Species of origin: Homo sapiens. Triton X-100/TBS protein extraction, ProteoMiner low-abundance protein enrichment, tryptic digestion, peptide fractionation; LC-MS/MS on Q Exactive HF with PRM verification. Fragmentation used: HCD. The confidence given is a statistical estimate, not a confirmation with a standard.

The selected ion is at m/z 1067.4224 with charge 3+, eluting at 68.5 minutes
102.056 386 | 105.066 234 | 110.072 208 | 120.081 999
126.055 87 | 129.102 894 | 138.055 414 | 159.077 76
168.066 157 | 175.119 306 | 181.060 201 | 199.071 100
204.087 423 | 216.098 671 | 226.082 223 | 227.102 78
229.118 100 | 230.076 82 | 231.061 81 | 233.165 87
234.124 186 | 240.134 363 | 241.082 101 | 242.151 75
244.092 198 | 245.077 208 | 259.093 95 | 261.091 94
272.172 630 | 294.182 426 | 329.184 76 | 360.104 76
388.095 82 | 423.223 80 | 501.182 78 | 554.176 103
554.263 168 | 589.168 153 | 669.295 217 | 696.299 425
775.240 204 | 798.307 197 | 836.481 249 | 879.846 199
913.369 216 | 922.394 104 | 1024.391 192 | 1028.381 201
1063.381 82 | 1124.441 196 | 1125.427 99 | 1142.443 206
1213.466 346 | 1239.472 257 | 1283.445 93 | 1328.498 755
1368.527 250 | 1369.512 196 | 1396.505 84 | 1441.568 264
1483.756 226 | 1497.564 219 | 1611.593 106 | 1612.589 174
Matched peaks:
y2: 294.18
y3: 423.22
y4: 554.26
y5: 669.30
y7: 913.37
y8: 1028.38
y9: 1142.44
y10: 1213.47
y11: 1328.50
y12: 1441.57
b2: 216.10
b3: 329.18
b6: 696.30
b8: 922.39
b10: 1124.44
b11: 1239.47
b12: 1368.53
b13: 1497.56
b14: 1611.59
b15^2: 879.85
y23-18^2: 1369.51
b2-17: 199.07
EN-18 internal: 226.08
PE internal: 227.10
LD internal: 229.12
ND internal: 230.08
DD internal: 231.06
EE-18 internal: 241.08
QL internal: 242.15
EN internal: 244.09
DE internal: 245.08
EE internal: 259.09
ME internal: 261.09
DDE internal: 360.10
immonium E: 102.06
immonium H: 110.07
immonium F: 120.08
b14 M+1: 1612.59
Best match: SQLDDHPESDDEENFIDANDDEDMEKF with an M+1 precursor
ID confidence: 0.90
Explained intensity: 60% | Backbone bonds with an ion: 19 of 26 | Source protein: CCAAT/enhancer-binding protein zeta (CEBPZ, Q03701) | Observed mass: 3199.245 Da (M+1 peak) | Order not shown by the fragments: S1-Q2, D4-H6, P7-E8, S9-D10, D21-E22, K26-F27